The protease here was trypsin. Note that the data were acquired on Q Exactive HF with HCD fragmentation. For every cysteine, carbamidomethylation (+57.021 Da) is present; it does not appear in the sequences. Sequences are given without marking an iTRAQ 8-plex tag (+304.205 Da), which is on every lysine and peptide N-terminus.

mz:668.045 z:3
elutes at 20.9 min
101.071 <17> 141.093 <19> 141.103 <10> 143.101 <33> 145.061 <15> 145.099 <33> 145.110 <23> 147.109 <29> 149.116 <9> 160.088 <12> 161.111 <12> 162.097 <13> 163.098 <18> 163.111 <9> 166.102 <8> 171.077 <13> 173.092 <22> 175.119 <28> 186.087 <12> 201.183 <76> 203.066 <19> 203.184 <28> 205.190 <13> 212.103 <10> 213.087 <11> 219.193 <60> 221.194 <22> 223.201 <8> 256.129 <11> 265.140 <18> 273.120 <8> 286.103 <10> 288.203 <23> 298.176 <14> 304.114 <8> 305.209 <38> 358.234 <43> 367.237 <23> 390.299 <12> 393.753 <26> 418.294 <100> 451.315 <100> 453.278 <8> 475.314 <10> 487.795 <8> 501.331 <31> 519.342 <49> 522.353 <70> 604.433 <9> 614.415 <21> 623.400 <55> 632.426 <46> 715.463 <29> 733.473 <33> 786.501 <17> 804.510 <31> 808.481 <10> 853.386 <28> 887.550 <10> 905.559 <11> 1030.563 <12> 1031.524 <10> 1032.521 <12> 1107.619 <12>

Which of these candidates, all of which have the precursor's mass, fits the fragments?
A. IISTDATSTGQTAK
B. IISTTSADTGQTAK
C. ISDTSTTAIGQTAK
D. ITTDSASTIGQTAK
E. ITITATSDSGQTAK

E
The b and y ions that match come to 5 for A, 5 for B, 5 for C, 6 for D and 11 for E.

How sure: secure
Assignments: 101.071 is immonium Q, 145.061 is int. SG, 173.092 is int. TA, 186.087 is int. GQ, 203.066 is int. SD, 273.120 is int. SGQ, 286.103 is int. TSD-H2O, 304.114 is int. TSD, 305.209 is cleaved tag, 390.299 is a1, 418.294 is b1, 451.315 is y1, 501.331 is b2-H2O, 519.342 is b2, 522.353 is y2, 604.433 is a3, 614.415 is b3-H2O, 623.400 is y3, 632.426 is b3, 715.463 is b4-H2O, 733.473 is b4, 786.501 is b5-H2O, 804.510 is b5, 808.481 is y5, 887.550 is b6-H2O, 905.559 is b6, 1107.619 is b8